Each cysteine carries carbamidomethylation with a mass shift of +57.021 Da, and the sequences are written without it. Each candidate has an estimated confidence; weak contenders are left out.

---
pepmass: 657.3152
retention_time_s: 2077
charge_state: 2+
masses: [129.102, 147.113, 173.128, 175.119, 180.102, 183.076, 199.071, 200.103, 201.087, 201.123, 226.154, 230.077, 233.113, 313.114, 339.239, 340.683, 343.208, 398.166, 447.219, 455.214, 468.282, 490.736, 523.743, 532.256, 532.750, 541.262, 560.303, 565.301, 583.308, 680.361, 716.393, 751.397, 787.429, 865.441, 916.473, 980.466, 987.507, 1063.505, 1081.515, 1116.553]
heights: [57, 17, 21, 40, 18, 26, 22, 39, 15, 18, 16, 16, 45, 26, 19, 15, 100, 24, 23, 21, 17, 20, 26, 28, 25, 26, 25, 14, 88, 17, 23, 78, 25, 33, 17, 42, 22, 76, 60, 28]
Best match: KPIEDPANDTVD [99%]
Mods: none
Theoretical neutral mass: 1312.6147 Da
Precursor mass error: +0.9 ppm
Matched intensity: 57%
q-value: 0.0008
From protein: Catenin delta-1 (CTNND1, O60716)
Species: Homo sapiens
Neutral mass: 1312.616 Da
Specificity: one end was not made by the enzyme
Explained peaks:
m/z 233.11: y2
m/z 226.15: b2
m/z 339.24: b3
m/z 468.28: b4
m/z 583.31: b5
m/z 680.36: b6
m/z 340.68: b6^2
m/z 751.40: b7
m/z 865.44: b8
m/z 980.47: b9
m/z 490.74: b9^2
m/z 1081.52: b10
m/z 541.26: b10^2
m/z 565.30: b5-H2O
m/z 1063.51: b10-H2O
m/z 532.26: b10-H2O^2
m/z 532.75: b10-NH3^2
m/z 173.13: int TV-CO
m/z 201.12: int TV
m/z 230.08: int ND
m/z 398.17: int DPAN
m/z 455.21: int PIED

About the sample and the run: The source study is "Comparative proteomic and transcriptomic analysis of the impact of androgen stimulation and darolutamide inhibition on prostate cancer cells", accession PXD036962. The specimen is from Homo sapiens. Androgen-sensitive VCaP prostate cancer cells were stimulated with the synthetic androgen R1881 and treated with the AR antagonist darolutamide, and profiled by label-free proteomics at two time points. The study compares protein responses with transcript responses to androgen stimulation and AR inhibition. Recorded for this sample: strain: VCaP; material: prostate cancer cell line. The peptides result from digestion with trypsin. MS/MS on Q Exactive Plus, fragmentation by HCD.